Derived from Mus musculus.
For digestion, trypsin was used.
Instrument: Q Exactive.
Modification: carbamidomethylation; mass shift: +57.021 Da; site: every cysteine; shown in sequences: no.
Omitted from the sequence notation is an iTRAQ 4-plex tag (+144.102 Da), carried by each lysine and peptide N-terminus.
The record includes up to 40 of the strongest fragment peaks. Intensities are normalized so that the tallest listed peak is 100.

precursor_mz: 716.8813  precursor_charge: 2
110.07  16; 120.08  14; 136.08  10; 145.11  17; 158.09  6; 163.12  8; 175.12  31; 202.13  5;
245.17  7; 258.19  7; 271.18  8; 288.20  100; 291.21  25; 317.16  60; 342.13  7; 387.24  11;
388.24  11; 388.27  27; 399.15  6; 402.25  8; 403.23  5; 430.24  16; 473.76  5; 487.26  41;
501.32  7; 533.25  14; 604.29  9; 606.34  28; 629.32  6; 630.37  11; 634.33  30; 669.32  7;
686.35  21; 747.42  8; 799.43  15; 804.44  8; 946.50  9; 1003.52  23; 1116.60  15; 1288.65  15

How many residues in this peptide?
Length: 12 residues.

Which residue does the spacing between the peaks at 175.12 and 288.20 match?
A gap of 113.08 fits leucine or isoleucine (L/I), residue mass 113.08.

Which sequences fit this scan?
GDLGFLGPEDLR (prob. 0.99)

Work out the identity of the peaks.
120.08,imm. F
145.11,cleaved tag
158.09,y1-NH3
175.12,y1
202.13,b1
271.18,y2-NH3
288.20,y2
317.16,b2
342.13,int. PED
399.15,int. GPED
402.25,a3
403.23,y3
430.24,b3
473.76,y8++
487.26,b4
606.34,a5
629.32,y5
634.33,b5
669.32,y6-NH3
686.35,y6
747.42,b6
799.43,y7
804.44,b7
946.50,y8
1003.52,y9
1116.60,y10

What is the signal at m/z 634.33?
The m/z 634.33 peak is b5, meaning the first 5 residues (GDLGF), charge 1+.

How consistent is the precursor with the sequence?
The error is 0.0 ppm, given a calculated m/z of 716.8813.

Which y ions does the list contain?
y1, y2, y3, y5, y6, y7, y8, y9 and y10.

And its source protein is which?
Hypoxia up-regulated protein 1 (Hyou1, Q9JKR6), residues 498 to 509.